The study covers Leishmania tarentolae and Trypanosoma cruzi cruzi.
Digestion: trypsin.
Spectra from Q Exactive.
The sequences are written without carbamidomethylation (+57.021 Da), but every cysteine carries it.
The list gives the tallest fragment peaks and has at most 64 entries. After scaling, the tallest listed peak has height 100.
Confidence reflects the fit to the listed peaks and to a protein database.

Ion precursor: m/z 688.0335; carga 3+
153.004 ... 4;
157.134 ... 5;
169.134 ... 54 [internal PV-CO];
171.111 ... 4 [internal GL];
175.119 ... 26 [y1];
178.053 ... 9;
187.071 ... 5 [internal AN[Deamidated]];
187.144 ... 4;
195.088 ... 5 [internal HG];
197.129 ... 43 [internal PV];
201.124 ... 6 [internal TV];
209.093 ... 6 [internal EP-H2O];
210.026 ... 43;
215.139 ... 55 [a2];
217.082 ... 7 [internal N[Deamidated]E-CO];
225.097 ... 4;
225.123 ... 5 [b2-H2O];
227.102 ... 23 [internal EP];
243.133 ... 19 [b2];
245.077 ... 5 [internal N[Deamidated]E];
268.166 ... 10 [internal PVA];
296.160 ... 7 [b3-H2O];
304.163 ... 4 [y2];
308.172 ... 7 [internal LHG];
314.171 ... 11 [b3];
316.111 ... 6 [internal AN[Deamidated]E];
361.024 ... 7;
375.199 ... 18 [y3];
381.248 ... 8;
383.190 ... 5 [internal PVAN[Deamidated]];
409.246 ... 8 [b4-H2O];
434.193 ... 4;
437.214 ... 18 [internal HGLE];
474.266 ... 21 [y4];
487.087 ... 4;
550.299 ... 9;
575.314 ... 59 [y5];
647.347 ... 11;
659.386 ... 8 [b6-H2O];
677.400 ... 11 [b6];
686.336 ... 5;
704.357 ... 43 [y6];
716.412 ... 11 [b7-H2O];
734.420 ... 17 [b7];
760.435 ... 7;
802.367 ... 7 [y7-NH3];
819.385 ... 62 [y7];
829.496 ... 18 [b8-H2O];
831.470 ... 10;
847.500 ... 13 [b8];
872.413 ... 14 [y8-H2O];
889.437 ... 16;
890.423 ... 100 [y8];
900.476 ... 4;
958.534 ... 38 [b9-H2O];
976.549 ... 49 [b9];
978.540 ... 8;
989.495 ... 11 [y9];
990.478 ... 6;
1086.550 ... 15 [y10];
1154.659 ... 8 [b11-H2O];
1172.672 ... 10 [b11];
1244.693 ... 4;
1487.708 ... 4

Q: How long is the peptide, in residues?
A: The peptide has 19 residues.

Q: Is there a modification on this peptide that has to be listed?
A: Yes. Modification(s): deamidation on N13.

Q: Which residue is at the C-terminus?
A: Arginine, symbol R.

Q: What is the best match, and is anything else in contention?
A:
  ELALLHGLEPVAN[Deamidated]ETVAER - 0.99

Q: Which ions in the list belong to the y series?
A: y1, y2, y3, y4, y5, y6, y7, y8, y9 and y10.